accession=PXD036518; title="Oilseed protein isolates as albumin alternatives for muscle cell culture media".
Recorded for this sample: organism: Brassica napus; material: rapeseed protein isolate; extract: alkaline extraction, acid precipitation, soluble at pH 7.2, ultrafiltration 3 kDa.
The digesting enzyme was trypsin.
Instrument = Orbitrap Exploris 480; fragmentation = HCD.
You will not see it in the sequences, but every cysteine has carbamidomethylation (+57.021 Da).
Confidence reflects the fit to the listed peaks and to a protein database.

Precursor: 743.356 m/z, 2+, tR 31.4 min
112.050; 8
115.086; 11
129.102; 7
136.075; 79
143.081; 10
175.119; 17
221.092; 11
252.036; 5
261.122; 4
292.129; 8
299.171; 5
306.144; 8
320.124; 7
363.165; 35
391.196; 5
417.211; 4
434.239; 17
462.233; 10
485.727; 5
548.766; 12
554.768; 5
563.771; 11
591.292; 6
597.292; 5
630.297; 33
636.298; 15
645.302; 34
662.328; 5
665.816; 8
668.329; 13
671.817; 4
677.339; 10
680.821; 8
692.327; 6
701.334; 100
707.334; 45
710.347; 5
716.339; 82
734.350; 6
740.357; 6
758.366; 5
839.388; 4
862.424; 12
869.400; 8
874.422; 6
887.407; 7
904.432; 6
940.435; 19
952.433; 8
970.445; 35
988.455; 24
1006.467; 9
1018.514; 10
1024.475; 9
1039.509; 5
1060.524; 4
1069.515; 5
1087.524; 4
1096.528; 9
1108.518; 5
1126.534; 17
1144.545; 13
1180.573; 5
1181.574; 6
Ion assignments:
mz,ion
175.119,y1 +R
1024.475,y7
1180.573,y9 +GV
143.081,b2 +AA
306.144,b3 +Y
363.165,b4 +G
462.233,b5 +V
692.327,b7 +TE
1006.467,y7-H2O
115.086,a2
434.239,a5
734.350,precursor-H2O 2+
292.129,internal-AYG
391.196,internal-AYGV
136.075,Imm-Y
1181.574,y9 M+1
Proposed peptide: AAYGVTEEEAK[Hex]R (tentative)
Measured neutral mass: 1484.697 Da